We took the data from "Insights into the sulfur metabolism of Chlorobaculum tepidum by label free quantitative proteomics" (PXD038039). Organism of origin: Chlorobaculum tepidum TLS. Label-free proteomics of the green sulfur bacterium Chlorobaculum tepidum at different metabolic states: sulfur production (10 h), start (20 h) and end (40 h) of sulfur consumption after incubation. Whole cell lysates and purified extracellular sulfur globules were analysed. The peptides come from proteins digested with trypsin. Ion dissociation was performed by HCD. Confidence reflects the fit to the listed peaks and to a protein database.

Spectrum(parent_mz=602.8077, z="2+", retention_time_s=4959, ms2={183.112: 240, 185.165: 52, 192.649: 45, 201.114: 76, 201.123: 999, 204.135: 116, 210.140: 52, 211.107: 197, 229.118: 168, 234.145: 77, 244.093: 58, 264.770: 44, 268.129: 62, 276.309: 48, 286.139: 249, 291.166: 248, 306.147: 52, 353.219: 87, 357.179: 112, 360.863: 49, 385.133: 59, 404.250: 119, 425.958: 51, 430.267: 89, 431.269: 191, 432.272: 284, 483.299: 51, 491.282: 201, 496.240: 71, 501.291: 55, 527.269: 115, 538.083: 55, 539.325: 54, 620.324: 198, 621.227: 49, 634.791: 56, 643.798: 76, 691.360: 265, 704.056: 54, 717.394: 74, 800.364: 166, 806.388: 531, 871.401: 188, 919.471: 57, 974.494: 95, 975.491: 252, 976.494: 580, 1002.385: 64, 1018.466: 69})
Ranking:
* EVGLDAESLSGK | 99%
Mods: none | Monoisotopic mass: 1203.5983 Da | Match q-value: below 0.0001 | Source protein: 1-deoxy-D-xylulose-5-phosphate synthase (dxs, Q8KFI9) | Taxon: Chlorobaculum tepidum | Neutral mass: 1203.601 Da | Order not shown by the fragments: E1-V2, G11-K12
Ions assigned:
204.14,y2
291.17,y3
404.25,y4
491.28,y5
620.32,y6
691.36,y7
806.39,y8
919.47,y9
976.49,y10
229.12,b2
286.14,b3
211.11,b2-H2O
268.13,b3-H2O
496.24,b5-H2O
201.12,a2
Probably co-isolated: LDQFQASFAGSEAGHSR, 3+, precursor 603.28. Ions: b3 357.18, y5 527.27, y8 800.36, y9 871.40, y10 1018.47